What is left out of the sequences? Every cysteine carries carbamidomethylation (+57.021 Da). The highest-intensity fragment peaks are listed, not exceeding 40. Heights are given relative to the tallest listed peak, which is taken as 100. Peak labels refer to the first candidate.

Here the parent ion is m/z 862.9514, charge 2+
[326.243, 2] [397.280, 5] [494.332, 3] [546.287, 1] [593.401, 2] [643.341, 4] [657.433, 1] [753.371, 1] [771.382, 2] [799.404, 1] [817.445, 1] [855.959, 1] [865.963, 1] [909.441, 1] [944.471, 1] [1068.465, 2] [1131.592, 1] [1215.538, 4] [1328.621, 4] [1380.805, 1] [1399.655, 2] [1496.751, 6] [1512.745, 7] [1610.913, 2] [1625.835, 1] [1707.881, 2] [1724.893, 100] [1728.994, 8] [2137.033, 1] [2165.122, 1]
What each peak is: 771.382 is y6, 1068.465 is y8 +CH, 1215.538 is y9 +F, 1328.621 is y10 +L, 1399.655 is y11 +A, 1512.745 is y12 +L, 1625.835 is y13 +L, 326.243 is b3 +VLL, 397.280 is b4 +A, 657.433 is b6 +LF, 1496.751 is b12, 753.371 is y6-H2O, 1724.893 is precursor
Proposed sequence: VLLALFCHEPCRPL - high
Chemical formula: C78H125N21O19S2 | Calculated monoisotopic mass: 1723.8902 Da | Error: -1.1 ppm | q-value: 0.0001 | From protein: Transcription intermediary factor 1-beta (Trim28, Q62318) | Location: 707-720 | Organism: Mus musculus | Specificity: one end was not made by the enzyme

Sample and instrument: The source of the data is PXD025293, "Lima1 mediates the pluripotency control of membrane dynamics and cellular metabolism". The sample analysed here came from Mus musculus. Recorded for this sample: treatment: proximity-dependent biotinylation of Lima1 interactors; extract: anti-biotin antibody enrichment of biotinylated peptides. Protease for the digest: trypsin. Spectra from timsTOF Pro. Where isotope peaks gave a fragment's charge, it was converted to its singly charged m/z.